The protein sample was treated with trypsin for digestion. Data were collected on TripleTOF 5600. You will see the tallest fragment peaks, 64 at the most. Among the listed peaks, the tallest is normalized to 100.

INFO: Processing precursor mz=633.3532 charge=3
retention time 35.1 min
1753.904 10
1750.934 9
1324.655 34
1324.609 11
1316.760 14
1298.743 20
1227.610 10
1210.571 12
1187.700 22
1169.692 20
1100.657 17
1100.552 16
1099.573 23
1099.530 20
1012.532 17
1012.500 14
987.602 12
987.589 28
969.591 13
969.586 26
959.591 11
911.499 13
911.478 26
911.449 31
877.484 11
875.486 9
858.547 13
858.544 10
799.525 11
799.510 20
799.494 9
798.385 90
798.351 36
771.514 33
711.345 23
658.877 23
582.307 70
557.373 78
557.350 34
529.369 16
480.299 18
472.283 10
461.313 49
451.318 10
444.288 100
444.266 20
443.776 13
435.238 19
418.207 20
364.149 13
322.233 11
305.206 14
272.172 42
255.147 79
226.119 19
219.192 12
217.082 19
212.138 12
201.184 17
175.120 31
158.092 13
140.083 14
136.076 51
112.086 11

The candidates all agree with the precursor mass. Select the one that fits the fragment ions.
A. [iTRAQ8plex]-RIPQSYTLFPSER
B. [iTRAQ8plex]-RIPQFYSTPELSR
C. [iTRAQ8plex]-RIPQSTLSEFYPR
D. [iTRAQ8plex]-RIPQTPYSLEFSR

Answer: C
b and y ions with a match: 8 for A, 6 for B, 19 for C and 6 for D.

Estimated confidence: 0.99
Assignments: 112.086 -> immonium R-NH3, 136.076 -> immonium Y, 158.092 -> y1-NH3, 175.120 -> y1, 217.082 -> int(SE), 226.119 -> int(PQ), 255.147 -> y2-NH3, 272.172 -> y2, 364.149 -> int(SEF), 418.207 -> y3-NH3, 435.238 -> y3, 443.776 -> b5++, 461.313 -> b1, 557.373 -> b2-NH3, 582.307 -> y4, 658.877 -> b9++, 711.345 -> y5, 771.514 -> a4, 798.385 -> y6, 799.510 -> b4, 911.449 -> y7, 959.591 -> a6, 969.586 -> b6-H2O, 987.589 -> b6, 1012.500 -> y8, 1099.530 -> y9, 1100.657 -> b7, 1169.692 -> b8-H2O, 1187.700 -> b8, 1210.571 -> y10-NH3, 1227.610 -> y10, 1298.743 -> b9-H2O, 1316.760 -> b9, 1324.655 -> y11